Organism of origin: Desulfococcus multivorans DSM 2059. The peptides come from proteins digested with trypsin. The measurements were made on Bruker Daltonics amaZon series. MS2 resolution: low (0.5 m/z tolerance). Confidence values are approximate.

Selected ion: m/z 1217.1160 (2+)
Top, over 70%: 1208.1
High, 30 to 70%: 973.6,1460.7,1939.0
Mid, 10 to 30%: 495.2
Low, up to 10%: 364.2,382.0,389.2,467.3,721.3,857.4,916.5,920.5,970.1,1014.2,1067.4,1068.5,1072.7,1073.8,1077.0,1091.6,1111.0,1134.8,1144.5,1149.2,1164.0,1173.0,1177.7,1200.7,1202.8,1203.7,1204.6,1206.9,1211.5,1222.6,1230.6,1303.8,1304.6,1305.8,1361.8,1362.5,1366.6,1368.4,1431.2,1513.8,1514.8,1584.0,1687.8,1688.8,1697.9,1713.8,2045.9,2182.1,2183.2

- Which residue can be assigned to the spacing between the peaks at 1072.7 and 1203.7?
  A residue mass of 131.0, that of methionine (M), matches the observed gap of 131.0.

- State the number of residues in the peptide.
  21 residues in total.

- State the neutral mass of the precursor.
  Computed: 2432.217 Da. Method: (m/z − 1.00728) × 2.

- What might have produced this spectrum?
  HDEIPEQAFYMVGGIEEVLEK 99%

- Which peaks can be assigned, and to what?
  389.2 → y3
916.5 → y8
973.6 → y9
1072.7 → y10
1203.7 → y11
1366.6 → y12
1513.8 → y13
1939.0 → y17
970.1 → y17(2+)
382.0 → b3
495.2 → b4
721.3 → b6
920.5 → b8
1067.4 → b9
1230.6 → b10
1361.8 → b11
1460.7 → b12
1687.8 → b15
1144.5 → b20(2+)
364.2 → b3-18
467.3 → a4
1208.1 → precursor-18(2+)
1073.8 → y10 13C
1514.8 → y13 13C